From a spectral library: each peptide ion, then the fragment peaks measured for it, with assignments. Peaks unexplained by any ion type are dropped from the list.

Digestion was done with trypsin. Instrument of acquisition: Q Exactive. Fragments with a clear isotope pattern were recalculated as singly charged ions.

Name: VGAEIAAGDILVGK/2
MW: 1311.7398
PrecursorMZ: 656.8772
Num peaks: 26
102.055 14 imm(E)
129.066 40 internal GA
129.102 38 a2
147.112 19 y1
157.097 83 b2
201.086 40 internal AE
204.134 60 y2
215.139 16 internal EI-CO
228.134 67 b3
243.133 15 internal EI
258.108 61 internal GAE
303.202 54 y3
314.171 16 internal AEI
315.129 14 internal AAGD
329.181 33 a4
357.176 74 b4
371.191 25 internal GAEI
399.220 20 internal GDIL
416.285 35 y4
470.257 25 b5
529.366 17 y5
541.293 31 b6
701.414 38 y7
772.453 64 y8
843.490 100 y9
956.568 33 y10
Confidence: 99%

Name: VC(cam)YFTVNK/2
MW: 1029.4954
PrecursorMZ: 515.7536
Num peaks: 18
120.080 32 imm(F)
129.102 55 y1-H2O
130.086 22 y1-NH3
133.043 16 imm(C(cam))
136.075 100 imm(Y)
147.113 26 y1
232.110 22 a2
244.130 16 y2-NH3
260.105 54 b2
261.155 71 y2
360.222 28 y3
394.175 31 internal YFT-H2O
412.185 18 internal YFT
461.270 37 y4
471.169 16 internal C(cam)YF
608.339 37 y5
771.398 62 y6
931.429 23 y7
Confidence: 99%

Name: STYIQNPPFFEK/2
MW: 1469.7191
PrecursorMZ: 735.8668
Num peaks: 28
101.071 4 imm(Q)
120.080 38 imm(F)
129.102 8 y1-H2O
130.086 6 y1-NH3
136.075 100 imm(Y)
147.112 9 y1
161.091 6 a2
171.075 5 b2-H2O
189.086 7 b2
242.148 6 internal IQ
243.108 4 internal QN
249.122 9 internal FE-CO
249.158 17 internal YI-CO
258.144 4 y2-H2O
276.154 4 y2
277.117 4 internal FE
277.151 6 internal YI
334.137 49 b3-H2O
342.180 5 internal PPF
352.148 16 b3
423.220 8 y3
489.243 6 internal PPFF
618.289 7 internal PPFFE
667.339 13 y5
746.382 8 y6-H2O
764.391 82 y6
878.432 15 y7
989.464 13 y8-NH3
Confidence: 99%

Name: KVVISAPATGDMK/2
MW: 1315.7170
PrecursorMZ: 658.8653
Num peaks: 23
101.107 6 a1
104.053 4 imm(M)
129.102 100 y1-H2O
130.086 9 y1-NH3
147.112 18 y1
169.097 4 internal AP
200.176 5 a2
210.159 6 b2-H2O
211.144 5 b2-NH3
228.170 10 b2
278.152 12 y2
299.244 4 a3
309.226 8 b3-H2O
327.239 8 b3
442.192 18 internal PATGD
450.202 4 y4
551.248 10 y5
719.337 45 y7
790.373 12 y8
877.404 29 y9
990.489 23 y10
1089.559 23 y11
1188.626 5 y12
Confidence: 99%

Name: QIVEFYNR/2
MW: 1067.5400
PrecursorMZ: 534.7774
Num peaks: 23
101.071 6 a1
102.055 8 imm(E)
120.080 8 imm(F)
136.075 16 imm(Y)
158.091 5 y1-NH3
175.118 37 y1
201.123 7 internal VE-CO
214.154 62 a2
224.138 33 b2-H2O
229.117 21 internal VE
242.149 9 b2
272.134 17 y2-NH3
289.161 9 y2
323.207 9 b3-H2O
324.191 6 b3-NH3
376.182 6 internal VEF
435.192 7 y3-NH3
452.224 31 y3
599.290 64 y4
710.317 14 y5-H2O
711.305 7 y5-NH3
728.331 68 y5
827.400 100 y6
Confidence: 99%

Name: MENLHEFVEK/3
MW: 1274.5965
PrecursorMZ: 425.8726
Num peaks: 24
102.055 27 imm(E)
104.053 94 imm(M)
110.071 100 imm(H)
120.080 71 imm(F)
129.102 80 y1-H2O
130.086 63 y1-NH3
147.112 68 y1
223.154 12 internal LH-CO
226.081 16 internal EN-H2O
233.094 21 a2
244.092 17 internal EN
249.123 9 internal EF-CO
251.149 24 internal LH
258.144 36 y2-H2O
267.108 17 internal HE
276.154 20 y2
277.117 8 internal EF
375.221 9 y3
414.176 9 internal HEF
494.233 12 internal ENLH
522.291 13 y4
651.337 18 y5
788.389 49 y6
1126.546 19 y9-H2O
Confidence: 99%